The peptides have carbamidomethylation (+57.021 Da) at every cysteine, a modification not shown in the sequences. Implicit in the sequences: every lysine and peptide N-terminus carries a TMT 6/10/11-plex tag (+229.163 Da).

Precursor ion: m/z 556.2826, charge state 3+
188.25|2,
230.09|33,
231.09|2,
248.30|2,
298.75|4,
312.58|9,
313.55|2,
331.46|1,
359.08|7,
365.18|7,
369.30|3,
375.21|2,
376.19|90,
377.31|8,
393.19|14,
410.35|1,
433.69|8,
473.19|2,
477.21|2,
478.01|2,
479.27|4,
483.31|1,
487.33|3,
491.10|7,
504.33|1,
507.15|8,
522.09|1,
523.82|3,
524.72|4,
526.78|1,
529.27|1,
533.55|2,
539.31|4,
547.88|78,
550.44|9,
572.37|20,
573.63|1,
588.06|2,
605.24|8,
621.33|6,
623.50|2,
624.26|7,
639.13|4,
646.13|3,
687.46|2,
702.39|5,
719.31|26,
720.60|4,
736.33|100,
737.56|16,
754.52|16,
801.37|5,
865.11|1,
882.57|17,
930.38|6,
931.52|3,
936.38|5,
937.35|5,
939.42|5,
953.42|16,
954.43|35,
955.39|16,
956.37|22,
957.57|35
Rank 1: EQHIENDPTQAR (very high)
Modified residues: only the fixed ones; Molecular formula: C66[13C]4H112N21[15N]O25; Monoisotopic mass: 1665.8274 Da; Mass error: -0.8 ppm; Share of listed intensity explained: 15%; Bonds covered: 6 of 11; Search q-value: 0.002
Fragment ions:
312.58,b3++
359.08,b1
369.30,b4++
433.69,b5++
487.33,b2
550.44,precursor-H2O+++
572.37,y5
624.26,b3
719.31,b4-H2O
801.37,y7
930.38,y8
931.52,y8 M+1

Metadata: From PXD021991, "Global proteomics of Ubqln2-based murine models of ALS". Species listed for the study: Homo sapiens and Mus musculus. The study asks how loss or mutation of the proteasome shuttle UBQLN2, linked to familial ALS/FTD, changes the proteome of mouse neural tissue. This dataset is one TMT10-plex of hippocampus from Ubqln2 knockout and wild-type littermate male mice. It was split into 12 high-pH reversed-phase fractions, each analysed by SPS-MS3. Conditions of this sample: material: hippocampus; tmt channels: Ubqln2 knockout and wild type littermates mixed; method: TMT10-plex SPS-MS3, Orbitrap Fusion; fraction: 4. Proteolytic enzyme: trypsin. Fragmentation | CID. Fragment masses are of low resolution, good to about 0.5 m/z.